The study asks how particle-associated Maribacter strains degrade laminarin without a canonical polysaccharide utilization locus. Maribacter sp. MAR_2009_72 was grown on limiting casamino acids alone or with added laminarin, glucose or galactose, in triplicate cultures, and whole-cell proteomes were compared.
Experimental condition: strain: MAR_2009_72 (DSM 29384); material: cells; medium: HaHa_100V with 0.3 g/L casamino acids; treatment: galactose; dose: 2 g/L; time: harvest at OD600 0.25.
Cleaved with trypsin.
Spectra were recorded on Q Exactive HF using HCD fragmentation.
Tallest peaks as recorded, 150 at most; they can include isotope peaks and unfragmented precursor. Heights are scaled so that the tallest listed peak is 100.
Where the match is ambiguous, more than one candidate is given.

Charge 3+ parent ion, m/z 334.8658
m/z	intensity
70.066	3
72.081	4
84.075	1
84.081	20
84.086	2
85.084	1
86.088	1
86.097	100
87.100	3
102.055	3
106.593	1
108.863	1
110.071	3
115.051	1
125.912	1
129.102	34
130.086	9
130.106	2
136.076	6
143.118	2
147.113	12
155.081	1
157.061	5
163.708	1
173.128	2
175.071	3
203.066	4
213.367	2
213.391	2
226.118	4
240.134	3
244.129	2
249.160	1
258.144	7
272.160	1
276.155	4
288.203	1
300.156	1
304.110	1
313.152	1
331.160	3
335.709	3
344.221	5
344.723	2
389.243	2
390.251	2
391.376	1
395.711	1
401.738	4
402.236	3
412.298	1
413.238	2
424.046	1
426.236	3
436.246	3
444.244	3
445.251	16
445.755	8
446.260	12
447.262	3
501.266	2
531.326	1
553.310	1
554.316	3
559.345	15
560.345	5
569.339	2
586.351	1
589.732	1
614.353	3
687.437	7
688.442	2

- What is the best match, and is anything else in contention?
  ISDKLGIEK 0.99

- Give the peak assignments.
  147.113: y(1), 276.155: y(2), 389.243: y(3), 559.345: y(5), 687.437: y(6), 344.221: y(6)^2, 401.738: y(7)^2, 445.251: y(8)^2, 444.244: b(4), 614.353: b(6), 129.102: y(1)-H2O, 130.086: y(1)-NH3, 258.144: y(2)-H2O, 436.246: y(8)-H2O^2, 426.236: b(4)-H2O, 173.128: a(2), 586.351: a(6), 175.071: SD-CO internal, 203.066: SD internal, 244.129: DK internal, 300.156: GIE internal, 313.152: SDK-H2O internal, 331.160: SDK internal, 413.238: LGIE internal, 84.081: imm(K-NH3), 86.097: imm(L/I), 102.055: imm(E), 85.084: imm(K-NH3) M+1, 87.100: imm(L/I) M+1, 130.106: y(1)-H2O M+1, 344.723: y(6)^2 M+1, 402.236: y(7)^2 M+1, 445.755: y(8)^2 M+1, 560.345: y(5) M+1, 688.442: y(6) M+1

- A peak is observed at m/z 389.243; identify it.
  That peak, m/z 389.243, is y(3): the last 3 residues (IEK), charge 1+.